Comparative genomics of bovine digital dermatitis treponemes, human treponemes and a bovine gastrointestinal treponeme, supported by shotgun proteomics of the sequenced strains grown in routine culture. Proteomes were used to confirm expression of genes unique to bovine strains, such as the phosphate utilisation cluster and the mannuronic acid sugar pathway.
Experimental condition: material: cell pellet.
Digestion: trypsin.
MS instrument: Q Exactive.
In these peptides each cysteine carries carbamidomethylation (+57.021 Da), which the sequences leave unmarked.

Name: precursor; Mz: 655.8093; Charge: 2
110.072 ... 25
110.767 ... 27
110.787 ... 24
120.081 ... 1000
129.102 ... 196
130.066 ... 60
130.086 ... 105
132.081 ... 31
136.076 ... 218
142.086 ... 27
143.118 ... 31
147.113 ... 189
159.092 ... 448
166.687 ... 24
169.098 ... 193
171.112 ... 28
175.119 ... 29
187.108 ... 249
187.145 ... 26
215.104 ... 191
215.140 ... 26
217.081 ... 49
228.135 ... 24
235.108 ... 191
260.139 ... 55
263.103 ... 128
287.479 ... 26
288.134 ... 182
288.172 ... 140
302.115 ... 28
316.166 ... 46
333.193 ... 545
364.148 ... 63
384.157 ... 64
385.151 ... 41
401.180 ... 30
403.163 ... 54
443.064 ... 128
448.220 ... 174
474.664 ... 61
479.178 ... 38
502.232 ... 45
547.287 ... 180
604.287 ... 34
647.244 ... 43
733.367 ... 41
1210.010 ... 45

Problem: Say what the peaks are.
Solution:
120.081,immonium F
129.102,y1-H2O
130.086,y1-NH3
147.113,y1
159.092,immonium W
187.108,a2
215.104,b2
217.081,internal DT
235.108,internal DF-CO
260.139,internal TW-CO
263.103,internal DF
288.134,internal TW
302.115,internal DW
316.166,y2-NH3
333.193,y2
364.148,internal FDT
385.151,internal DTW-H2O
401.180,internal WVD
403.163,internal DTW
448.220,y3
479.178,internal DFDT
502.232,internal DTWV
547.287,y4
733.367,y5

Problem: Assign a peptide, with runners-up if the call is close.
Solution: VDFDTWVDWK (very strong, 99%)

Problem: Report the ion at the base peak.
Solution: That peak, m/z 120.081, is immonium F: the immonium ion of phenylalanine.

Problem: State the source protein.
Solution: Alpha-mannosidase (FUT82_03790, A0AAE6ISU0, Treponema phagedenis), residues 806 to 815 (not unique: other genes encoding it, 1).